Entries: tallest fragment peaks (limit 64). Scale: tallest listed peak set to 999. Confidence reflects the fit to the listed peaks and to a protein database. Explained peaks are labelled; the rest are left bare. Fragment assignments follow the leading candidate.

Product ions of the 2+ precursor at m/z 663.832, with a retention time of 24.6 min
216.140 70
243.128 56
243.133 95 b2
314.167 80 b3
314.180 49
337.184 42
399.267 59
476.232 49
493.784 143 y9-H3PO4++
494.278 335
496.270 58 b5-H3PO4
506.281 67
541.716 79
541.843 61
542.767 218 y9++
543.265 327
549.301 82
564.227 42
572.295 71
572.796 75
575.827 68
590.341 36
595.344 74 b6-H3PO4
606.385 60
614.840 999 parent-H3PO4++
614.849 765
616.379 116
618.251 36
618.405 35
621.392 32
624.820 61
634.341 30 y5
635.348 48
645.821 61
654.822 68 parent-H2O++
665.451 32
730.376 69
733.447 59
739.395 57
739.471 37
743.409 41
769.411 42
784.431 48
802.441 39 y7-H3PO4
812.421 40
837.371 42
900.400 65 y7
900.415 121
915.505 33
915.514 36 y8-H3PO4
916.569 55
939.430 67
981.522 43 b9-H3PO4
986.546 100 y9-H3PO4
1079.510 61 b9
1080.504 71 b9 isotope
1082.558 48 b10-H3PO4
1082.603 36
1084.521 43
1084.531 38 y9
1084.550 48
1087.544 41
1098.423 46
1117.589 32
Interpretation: LEALS(ph)VKEETK (99%)
Cleavages seen: 5 of 10 | Protein: Ran-specific GTPase-activating protein (RANBP1, P43487) | Species: Homo sapiens | Measured neutral mass: 1325.649 Da

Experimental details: Biological source: Homo sapiens. Recorded for this sample: strain: HEK293T; material: cell lysate; extract: TiO2 phosphopeptide enrichment. The protease here was trypsin.